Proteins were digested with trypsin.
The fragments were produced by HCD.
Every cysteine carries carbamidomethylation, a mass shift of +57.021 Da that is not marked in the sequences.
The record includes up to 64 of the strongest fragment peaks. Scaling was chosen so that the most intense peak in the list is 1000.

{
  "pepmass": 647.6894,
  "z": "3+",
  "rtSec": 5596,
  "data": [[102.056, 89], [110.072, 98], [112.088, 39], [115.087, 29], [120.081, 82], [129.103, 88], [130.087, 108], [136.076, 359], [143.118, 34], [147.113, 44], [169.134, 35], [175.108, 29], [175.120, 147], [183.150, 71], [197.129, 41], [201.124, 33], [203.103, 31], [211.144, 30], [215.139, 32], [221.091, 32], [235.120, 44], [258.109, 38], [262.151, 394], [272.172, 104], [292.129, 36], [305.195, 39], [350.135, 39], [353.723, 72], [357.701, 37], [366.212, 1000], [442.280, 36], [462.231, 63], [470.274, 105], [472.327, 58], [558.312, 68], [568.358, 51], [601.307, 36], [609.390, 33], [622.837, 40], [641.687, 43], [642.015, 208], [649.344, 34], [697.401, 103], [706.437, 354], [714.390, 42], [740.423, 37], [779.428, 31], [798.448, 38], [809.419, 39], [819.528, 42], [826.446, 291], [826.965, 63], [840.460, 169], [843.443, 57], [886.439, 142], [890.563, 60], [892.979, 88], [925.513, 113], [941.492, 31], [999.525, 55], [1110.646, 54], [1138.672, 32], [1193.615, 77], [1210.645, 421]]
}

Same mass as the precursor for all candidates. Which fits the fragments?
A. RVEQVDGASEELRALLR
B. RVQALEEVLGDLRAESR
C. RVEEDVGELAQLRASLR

Select B (RVQALEEVLGDLRAESR). Matched b and y ions: 4 for A, 15 for B and 4 for C.

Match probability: 0.99
Annotation: y6++ (366.212), b11 (1210.645), y2 (262.151), b7 (826.446), precursor-NH3+++ (642.015), b15++ (840.460), y1 (175.120), y8-NH3 (886.439), b8 (925.513), int. LRAE (470.274), b6 (697.401), imm E (102.056), y16++ (892.979), b2-NH3++ (120.081), b11-NH3 (1193.615), y10++ (558.312), y4 (462.231), y15++ (843.443), y9-NH3 (999.525), b5 (568.358), precursor-H2O+++ (641.687), y6-NH3 (714.390), y11++ (622.837), b7-NH3 (809.419), imm R-NH3 (112.088), a7 (798.448), b13++ (740.423), y6-NH3++ (357.701), y5-NH3 (601.307)